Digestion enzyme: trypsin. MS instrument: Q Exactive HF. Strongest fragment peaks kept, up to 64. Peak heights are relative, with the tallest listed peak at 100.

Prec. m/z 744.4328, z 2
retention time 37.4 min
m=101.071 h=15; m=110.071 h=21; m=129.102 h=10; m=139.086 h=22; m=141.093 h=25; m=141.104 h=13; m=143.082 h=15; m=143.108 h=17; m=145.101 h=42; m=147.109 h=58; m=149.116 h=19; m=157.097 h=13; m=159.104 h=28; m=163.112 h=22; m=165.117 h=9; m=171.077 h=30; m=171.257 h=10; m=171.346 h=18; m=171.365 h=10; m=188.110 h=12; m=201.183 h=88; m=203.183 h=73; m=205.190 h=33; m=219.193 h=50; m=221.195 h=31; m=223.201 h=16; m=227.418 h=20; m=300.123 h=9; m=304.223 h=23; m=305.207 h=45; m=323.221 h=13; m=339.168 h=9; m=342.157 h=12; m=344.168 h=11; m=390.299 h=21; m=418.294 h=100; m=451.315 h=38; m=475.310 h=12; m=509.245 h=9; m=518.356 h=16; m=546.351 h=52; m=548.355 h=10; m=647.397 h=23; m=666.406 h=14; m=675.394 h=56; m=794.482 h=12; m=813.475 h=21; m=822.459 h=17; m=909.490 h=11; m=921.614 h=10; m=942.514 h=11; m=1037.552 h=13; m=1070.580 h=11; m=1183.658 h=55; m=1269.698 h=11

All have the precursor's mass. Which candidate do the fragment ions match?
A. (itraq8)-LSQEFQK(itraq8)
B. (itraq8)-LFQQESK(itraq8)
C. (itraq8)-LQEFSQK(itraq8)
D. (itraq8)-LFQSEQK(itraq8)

It's C: (itraq8)-LQEFSQK(itraq8). Matches among the b and y ions: 5 for A, 4 for B, 11 for C and 5 for D.

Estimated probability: 0.99
Peak assignments:
* 451.315 = y1
* 666.406 = y3
* 813.475 = y4
* 942.514 = y5
* 1070.580 = y6
* 418.294 = b1
* 546.351 = b2
* 675.394 = b3
* 822.459 = b4
* 909.490 = b5
* 1037.552 = b6
* 390.299 = a1
* 518.356 = a2
* 647.397 = a3
* 101.071 = imm Q